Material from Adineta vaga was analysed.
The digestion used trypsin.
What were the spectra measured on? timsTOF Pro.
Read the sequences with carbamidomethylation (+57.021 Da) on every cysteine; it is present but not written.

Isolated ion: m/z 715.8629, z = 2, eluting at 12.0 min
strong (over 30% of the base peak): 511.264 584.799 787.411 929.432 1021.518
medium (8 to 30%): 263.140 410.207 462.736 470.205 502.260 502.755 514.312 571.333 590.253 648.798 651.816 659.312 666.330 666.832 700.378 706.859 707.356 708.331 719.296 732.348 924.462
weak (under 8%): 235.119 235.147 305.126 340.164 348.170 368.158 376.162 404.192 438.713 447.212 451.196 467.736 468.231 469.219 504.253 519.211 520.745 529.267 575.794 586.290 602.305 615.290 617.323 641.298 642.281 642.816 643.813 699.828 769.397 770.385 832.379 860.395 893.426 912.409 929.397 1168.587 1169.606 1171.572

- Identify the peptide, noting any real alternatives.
  VYFPHSEGPNRK, 99%

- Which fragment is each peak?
  internal PH (235.119), a2 (235.147), b2 (263.140), b3 (410.207), internal PHSE (451.196), y8^2 (462.736), internal FPHS (469.219), y9-H2O^2 (502.260), y9-NH3^2 (502.755), y9^2 (511.264), y4 (514.312), y5 (571.333), y10-H2O^2 (575.794), y10^2 (584.799), b11^2 (642.816), y11^2 (666.330), y11^2+i (666.832), y6 (700.378), p-H2O^2 (706.859), p-NH3^2 (707.356), y7-H2O (769.397), y7-NH3 (770.385), y7 (787.411), b7 (860.395), y8 (924.462), y9 (1021.518), y10 (1168.587)

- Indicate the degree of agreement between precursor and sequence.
  The m/z should be 715.8624 in theory, so the error is +0.7 ppm.